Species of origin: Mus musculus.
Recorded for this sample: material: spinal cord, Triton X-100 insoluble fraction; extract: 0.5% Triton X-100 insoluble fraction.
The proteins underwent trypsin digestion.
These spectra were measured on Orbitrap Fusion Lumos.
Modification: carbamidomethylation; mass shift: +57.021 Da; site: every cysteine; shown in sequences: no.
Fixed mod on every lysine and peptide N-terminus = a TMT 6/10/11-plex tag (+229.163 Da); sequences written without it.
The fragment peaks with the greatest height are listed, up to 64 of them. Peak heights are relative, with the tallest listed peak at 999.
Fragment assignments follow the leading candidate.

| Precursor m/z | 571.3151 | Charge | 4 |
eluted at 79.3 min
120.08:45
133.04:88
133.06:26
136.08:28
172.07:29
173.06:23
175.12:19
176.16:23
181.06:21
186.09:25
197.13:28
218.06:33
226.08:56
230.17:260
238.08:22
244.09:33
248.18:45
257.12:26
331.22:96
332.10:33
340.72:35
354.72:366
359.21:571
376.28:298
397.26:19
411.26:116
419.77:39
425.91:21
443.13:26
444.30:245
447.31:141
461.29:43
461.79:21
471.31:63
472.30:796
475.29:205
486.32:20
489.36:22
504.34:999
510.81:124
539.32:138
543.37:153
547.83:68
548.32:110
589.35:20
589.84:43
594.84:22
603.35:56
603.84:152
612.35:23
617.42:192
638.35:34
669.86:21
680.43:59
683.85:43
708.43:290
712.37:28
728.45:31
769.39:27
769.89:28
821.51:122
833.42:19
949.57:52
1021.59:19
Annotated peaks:
376.28	y1 +K
447.31	y2 +A
504.34	y3 +G
617.42	y4 +I
359.21	b1 +E
472.30	b2 +I
708.43	b4 +VH
354.72	b4(2+)
821.51	b5 +I
411.26	b5(2+)
949.57	b6 +Q
475.29	b6(2+)
510.81	b7(2+) +A
539.32	b8(2+) +G
603.84	b9(2+) +Q(deam)
683.85	b10(2+) +C
712.37	b11(2+) +G
769.39	b12(2+) +N
833.42	b13(2+) +Q
486.32	y3-H2O
728.45	y5-NH3
594.84	b9-H2O(2+)
331.22	a1
444.30	a2
543.37	a3
680.43	a4
172.07	internal GN
218.06	internal CG
257.12	internal QAG
332.10	internal CGN
133.04	imm C(cam)
230.17	tag ion
769.89	b12(2+) isotope
Best match: EIVHIQAGQ(deam)CGNQIGAK (possible); EIVHLQAGQ(deam)CGNQIGAK (possible); EIVHIQAGQCGN(deam)QIGAK (unlikely)
Observed mass: 2281.231 Da